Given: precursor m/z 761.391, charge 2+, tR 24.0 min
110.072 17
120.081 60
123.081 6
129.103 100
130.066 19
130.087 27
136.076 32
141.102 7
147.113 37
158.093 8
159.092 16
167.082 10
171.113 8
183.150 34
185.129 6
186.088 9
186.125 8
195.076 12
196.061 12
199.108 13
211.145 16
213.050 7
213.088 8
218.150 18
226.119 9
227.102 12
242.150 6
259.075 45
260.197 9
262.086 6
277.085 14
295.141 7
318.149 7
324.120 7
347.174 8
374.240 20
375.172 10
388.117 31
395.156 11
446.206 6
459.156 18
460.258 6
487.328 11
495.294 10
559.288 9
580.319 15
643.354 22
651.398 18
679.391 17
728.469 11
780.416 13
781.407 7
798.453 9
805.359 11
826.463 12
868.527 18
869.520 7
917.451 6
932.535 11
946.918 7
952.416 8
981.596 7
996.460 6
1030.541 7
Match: EM(+15.99)EALGM(+15.99)GALLGVAK
Assignment confidence: 99%
Also possible: none in contention
Modifications: oxidation on M2 and oxidation on M7; Elemental formula: C64H112N16O22S2; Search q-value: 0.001; Protein: Probable cytosol aminopeptidase (pepA, A0A0K2G6Y2); Protein's organism: Nitrospira moscoviensis; Observed mass: 1520.767 Da; Residues the ladder does not order: E1-M2, E3-L5, G6-M7, G8-L10, G12-V13
Assignments: 129.103 [y1-H2O]; 130.087 [y1-NH3]; 147.113 [y1]; 213.088 [b2-CH4SO]; 218.150 [y2]; 242.150 [internal ALG]; 259.075 [b2-H2O]; 262.086 [internal GM(+15.99)G]; 277.085 [b2]; 318.149 [internal LGM(+15.99)]; 374.240 [y4]; 375.172 [internal LGM(+15.99)G]; 388.117 [b3-H2O]; 459.156 [b4-H2O]; 487.328 [y5]; 728.469 [y8]; 868.527 [y10-CH4SO]; 932.535 [y10]

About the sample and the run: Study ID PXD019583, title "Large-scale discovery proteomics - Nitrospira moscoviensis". Organism(s): Nitrospira moscoviensis. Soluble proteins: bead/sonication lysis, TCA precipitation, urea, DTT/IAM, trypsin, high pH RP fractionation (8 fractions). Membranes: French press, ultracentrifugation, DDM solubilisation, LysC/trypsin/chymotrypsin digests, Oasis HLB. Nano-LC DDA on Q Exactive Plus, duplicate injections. Sample details: strain: M-1; genome: NZ_CP011801.1; material: cells; medium: NOB mineral salts medium with nitrite; setting: membrane bioreactor, steady state; extract: membrane protein fraction (DDM solubilised). For digestion, trypsin was used.